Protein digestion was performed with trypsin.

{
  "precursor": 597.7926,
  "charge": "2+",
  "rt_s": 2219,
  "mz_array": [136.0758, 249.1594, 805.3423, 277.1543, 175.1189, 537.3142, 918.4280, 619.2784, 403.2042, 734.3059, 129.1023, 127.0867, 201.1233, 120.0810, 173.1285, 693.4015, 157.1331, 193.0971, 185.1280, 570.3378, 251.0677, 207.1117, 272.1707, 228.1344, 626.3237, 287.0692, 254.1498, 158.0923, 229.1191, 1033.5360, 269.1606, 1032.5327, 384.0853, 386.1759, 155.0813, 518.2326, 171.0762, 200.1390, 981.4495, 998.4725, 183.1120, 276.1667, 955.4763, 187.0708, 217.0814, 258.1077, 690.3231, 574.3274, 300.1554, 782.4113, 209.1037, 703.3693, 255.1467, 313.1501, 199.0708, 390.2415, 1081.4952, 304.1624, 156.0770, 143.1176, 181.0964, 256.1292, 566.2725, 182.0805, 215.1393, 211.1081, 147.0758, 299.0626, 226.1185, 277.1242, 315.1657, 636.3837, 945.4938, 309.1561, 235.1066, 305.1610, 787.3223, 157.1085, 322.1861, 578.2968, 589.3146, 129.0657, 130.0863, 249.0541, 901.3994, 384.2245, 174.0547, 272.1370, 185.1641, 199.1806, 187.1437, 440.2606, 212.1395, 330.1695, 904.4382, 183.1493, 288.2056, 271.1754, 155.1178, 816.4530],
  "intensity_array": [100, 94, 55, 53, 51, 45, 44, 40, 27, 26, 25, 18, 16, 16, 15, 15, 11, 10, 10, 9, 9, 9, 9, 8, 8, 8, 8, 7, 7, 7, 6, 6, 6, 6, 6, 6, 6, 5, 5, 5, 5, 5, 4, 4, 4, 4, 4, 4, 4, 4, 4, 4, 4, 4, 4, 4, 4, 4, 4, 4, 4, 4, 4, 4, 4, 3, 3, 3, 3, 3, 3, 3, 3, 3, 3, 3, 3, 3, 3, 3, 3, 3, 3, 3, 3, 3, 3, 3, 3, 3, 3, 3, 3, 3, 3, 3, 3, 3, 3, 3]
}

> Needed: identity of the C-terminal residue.
R (arginine).

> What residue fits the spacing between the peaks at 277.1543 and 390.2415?
The distance between the peaks is 113.0872, which fits the residue mass of leucine or isoleucine (L/I), 113.0841.

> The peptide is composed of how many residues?
10 residues.

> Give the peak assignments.
y1 175.1189, y3 403.2042, y4 518.2326, y5 619.2784, y6 734.3059, y7 805.3423, y8 918.4280, y9 1081.4952, b2 277.1543, b3 390.2415, y1-H2O 157.1085, y1-NH3 158.0923, y2-NH3 272.1370, y3-NH3 386.1759, y8-NH3 901.3994, a2 249.1594, int(IA-CO) 157.1331, int(IA) 185.1280, int(AD) 187.0708, int(DT-H2O) 199.0708, int(DT) 217.0814, int(IAD) 300.1554, imm. Y 136.0758

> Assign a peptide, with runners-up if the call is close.
#1 LYIADTDNNR, 99%